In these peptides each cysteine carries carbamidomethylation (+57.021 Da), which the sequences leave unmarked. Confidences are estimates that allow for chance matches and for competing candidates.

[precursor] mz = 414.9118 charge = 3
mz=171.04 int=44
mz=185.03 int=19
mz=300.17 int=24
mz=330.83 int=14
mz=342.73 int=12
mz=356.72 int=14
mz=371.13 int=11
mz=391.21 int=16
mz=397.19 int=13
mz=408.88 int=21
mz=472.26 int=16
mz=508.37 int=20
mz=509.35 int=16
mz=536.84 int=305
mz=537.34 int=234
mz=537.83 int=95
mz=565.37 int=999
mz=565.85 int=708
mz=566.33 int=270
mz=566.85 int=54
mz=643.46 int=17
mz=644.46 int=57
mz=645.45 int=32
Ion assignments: 644.46 (y6); 508.37 (y9^2+); 536.84 (y10^2+); 565.37 (y11^2+); 171.04 (b2); 300.17 (b6^2+); 408.88 (p-18^3+); 645.45 (y6 isotope)
Proposed peptides:
  IGGYAHIATLVK (99%)
Modifications: none
Chemical formula: C58H95N15O15
Precursor error: +0.3 ppm
Matched intensity: 50%
Residues whose order the peaks leave open: Y4-H6, I7-K12

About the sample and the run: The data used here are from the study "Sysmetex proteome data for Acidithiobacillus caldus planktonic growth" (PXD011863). Sample origin: Acidithiobacillus caldus. Recorded for this sample: material: planktonic cells. The protein sample was treated with trypsin for digestion. Data acquired on LTQ Orbitrap Elite. Fragment tolerance: 0.5 m/z.